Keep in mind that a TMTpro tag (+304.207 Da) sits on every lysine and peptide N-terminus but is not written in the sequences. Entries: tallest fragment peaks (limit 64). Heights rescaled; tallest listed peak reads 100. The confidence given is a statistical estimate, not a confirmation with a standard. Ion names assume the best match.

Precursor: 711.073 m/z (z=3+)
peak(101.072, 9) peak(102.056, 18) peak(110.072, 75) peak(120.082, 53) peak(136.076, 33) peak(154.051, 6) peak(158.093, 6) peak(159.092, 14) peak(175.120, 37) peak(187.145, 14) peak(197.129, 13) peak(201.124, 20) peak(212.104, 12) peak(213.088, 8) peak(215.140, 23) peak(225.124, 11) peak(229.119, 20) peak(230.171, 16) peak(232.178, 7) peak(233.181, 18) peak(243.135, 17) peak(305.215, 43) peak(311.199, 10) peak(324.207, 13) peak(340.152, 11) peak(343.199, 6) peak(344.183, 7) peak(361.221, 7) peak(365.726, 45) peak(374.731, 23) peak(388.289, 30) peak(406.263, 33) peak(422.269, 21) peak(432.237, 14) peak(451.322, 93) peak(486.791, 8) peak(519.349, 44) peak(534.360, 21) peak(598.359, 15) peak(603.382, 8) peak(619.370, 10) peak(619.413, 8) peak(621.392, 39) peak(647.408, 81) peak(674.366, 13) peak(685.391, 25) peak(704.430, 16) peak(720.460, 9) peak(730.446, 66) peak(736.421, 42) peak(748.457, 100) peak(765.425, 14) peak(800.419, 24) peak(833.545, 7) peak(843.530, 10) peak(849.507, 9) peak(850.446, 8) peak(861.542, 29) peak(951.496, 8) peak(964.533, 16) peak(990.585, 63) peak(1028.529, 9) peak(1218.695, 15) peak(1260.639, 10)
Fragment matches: y1 +K = 451.322; y2 +M(ox) = 598.359; y3 +S = 685.391; y3(2+) = 343.199; y4 +D = 800.419; y6 +DL = 1028.529; b1 +T = 406.263; b2 +L = 519.349; b3 +Q = 647.408; b4 +T = 748.457; b5 +L = 861.542; b6 +E = 990.585; b8 +ID = 1218.695; y2-CH4SO = 534.360; y3-CH4SO = 621.392; y3-CH4SO(2+) = 311.199; y4-CH4SO = 736.421; y5-CH4SO = 849.507; y6-CH4SO = 964.533; b4-H2O = 730.446; b5-H2O = 843.530; a3 = 619.413; a4 = 720.460; a5 = 833.545; internal TL-CO = 187.145; internal TL-H2O = 197.129; internal ID-CO = 201.124; internal TL = 215.140; internal LE-H2O = 225.124; internal ID = 229.119; internal LE = 243.135; internal TLE = 344.183; imm(Q) = 101.072; imm(E) = 102.056; intact tag = 305.215
Potential peptides: {"TLQTLEIDLDSM(ox)K": "almost certain"}
Modifications: oxidation on M12
Intensity explained: 64%
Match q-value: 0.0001
From protein: Keratin, type I cytoskeletal 18 (Krt18, P05784)
Taxon: Mus musculus

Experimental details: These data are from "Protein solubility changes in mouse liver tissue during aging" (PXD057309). The analysed material came from Mus musculus. Recorded for this sample: run type: fraction series; material: liver; fraction: 48. Peptides were generated by digestion with trypsin. Note that the data were acquired on Orbitrap Exploris 480 with HCD fragmentation.